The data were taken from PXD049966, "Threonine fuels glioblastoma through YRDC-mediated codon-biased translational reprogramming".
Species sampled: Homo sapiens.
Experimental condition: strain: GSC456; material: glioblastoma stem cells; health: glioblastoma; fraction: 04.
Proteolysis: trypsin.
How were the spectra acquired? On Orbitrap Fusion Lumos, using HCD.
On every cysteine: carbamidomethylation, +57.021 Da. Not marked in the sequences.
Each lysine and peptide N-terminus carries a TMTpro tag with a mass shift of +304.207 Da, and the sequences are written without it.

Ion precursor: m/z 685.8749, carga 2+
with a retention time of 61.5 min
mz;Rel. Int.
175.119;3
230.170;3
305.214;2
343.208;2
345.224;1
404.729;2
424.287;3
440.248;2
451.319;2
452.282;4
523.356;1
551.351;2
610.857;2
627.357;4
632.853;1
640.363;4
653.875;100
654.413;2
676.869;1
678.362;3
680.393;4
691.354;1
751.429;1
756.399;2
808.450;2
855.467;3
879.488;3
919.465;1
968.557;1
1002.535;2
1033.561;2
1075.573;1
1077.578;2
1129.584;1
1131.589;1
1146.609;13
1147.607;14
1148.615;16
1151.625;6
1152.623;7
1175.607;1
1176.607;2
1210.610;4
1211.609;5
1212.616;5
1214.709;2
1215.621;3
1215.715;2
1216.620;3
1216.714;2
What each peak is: 175.12 [y1]; 345.22 [y3]; 691.35 [y7]; 919.47 [y9]; 452.28 [b1]; 551.35 [b2]; 680.39 [b3]; 751.43 [b4]; 808.45 [b5]; 879.49 [b6]; 627.36 [y7-CH4SO]; 756.40 [y8-CH4SO]; 855.47 [y9-CH4SO]; 1033.56 [b8-CH4SO]; 424.29 [a1]; 523.36 [a2]; 653.88 [prec-CH4SO 2+]; 676.87 [prec-H2O 2+]; 305.21 [cleaved tag]
ID: FVEAGAM(ox)AVR [highly likely]
PTMs: oxidation on M7
Molecular formula: C54[13C]7H100N14[15N]2O17S
Mass error: +0.3 ppm
Bond coverage: 8 of 9
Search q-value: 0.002
Protein match: T-complex protein 1 subunit alpha (TCP1, P17987)
Neutral mass: 1369.735 Da
Cleavage: one end was not made by the enzyme